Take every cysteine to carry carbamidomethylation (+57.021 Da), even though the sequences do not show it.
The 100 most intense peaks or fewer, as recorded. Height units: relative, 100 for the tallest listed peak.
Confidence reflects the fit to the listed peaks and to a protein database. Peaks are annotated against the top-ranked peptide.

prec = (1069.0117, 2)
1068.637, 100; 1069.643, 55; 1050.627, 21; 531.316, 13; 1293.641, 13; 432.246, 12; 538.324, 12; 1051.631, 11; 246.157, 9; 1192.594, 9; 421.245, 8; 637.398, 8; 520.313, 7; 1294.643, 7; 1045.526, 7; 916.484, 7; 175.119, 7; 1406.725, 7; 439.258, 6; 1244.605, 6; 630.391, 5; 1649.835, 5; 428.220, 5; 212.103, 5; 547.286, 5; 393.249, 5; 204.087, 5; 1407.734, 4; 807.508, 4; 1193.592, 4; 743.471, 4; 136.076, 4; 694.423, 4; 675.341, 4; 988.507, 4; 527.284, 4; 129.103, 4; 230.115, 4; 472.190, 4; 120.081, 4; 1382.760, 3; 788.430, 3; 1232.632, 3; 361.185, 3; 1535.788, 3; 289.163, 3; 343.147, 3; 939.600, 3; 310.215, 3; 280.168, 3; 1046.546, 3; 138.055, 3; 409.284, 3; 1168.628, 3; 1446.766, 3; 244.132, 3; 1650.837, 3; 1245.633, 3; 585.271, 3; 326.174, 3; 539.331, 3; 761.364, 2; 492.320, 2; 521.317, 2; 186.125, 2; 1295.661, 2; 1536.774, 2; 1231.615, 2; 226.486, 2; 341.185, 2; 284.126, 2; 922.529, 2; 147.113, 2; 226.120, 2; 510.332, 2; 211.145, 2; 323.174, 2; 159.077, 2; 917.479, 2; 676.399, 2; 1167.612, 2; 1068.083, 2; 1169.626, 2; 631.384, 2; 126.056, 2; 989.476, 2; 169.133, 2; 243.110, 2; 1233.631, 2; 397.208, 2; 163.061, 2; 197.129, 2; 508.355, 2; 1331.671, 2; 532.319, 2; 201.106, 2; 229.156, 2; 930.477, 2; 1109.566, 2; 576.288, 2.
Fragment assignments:
* 120.081 = Imm-F
* 159.077 = b2
* 175.119 = y1
* 246.157 = y2
* 361.185 = y3
* 472.190 = internal PMNE
* 547.286 = y5
* 585.271 = internal PMNEL
* 675.341 = y6
* 788.430 = y7
* 916.484 = y8
* 1045.526 = y9
* 1192.594 = y10
* 1193.592 = y10 iso1
* 1293.641 = y11
* 1294.643 = y11 iso1
* 1406.725 = y12
* 1407.734 = y12 iso1
* 1535.788 = y13
* 1649.835 = y14
* 1650.837 = y14 iso1
Proposed peptides:
1) TGTPMNELTFEQLQSVDAR (confidence 90%)
Mass error: -3.2 ppm
Intensity explained: 20%
Cleavages seen: 14 of 18
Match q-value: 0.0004
Observed mass: 2136.009 Da

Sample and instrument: In terms of species, the sample is from Sporothrix sp. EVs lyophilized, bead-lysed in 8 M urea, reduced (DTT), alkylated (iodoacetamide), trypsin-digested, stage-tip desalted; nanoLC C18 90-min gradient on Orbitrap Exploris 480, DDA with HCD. Proteins were digested with trypsin. Instrument = Orbitrap Exploris 480; fragmentation = HCD.